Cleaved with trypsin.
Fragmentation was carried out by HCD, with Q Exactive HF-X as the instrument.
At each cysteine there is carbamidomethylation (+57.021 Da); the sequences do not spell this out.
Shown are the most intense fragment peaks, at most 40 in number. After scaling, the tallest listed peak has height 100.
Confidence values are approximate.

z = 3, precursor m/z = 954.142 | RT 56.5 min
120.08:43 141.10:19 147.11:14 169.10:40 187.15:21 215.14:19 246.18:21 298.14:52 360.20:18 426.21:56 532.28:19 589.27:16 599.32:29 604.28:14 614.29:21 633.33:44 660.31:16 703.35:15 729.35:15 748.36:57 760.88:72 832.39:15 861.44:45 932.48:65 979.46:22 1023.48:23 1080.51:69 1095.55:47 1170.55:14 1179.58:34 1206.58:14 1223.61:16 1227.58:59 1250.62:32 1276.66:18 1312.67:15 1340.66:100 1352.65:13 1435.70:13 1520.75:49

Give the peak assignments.
m/z 147.11: y1
m/z 246.18: y2
m/z 532.28: y5
m/z 633.33: y6
m/z 748.36: y7
m/z 861.44: y8
m/z 932.48: y9
m/z 1095.55: y10
m/z 1223.61: y11
m/z 1352.65: y12
m/z 1520.75: y14
m/z 760.88: y14(2+)
m/z 1023.48: b9
m/z 1170.55: b10
m/z 1227.58: b11
m/z 614.29: b11(2+)
m/z 1340.66: b12
m/z 1206.58: y11-NH3
m/z 703.35: y13-H2O(2+)
m/z 1276.66: b12-CH4SO
m/z 1312.67: a12
m/z 141.10: internal PA-CO
m/z 169.10: internal PA
m/z 298.14: internal PAE
m/z 426.21: internal PAEQ
m/z 589.27: internal PAEQY
m/z 660.31: internal PAEQYA
m/z 120.08: immonium F

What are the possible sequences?
VLHPM(+15.99)GWDAFGLPAEQYAIDTGNDVK - 99%
Probably mixed in: TLEEGQAVTFEVEDGQR (2+), giving b2 215.14, y3 360.20, y5 604.28, b7 729.35, y7 832.39, y8 979.46, y9 1080.51, y10 1179.58, y11 1250.62, y13 1435.70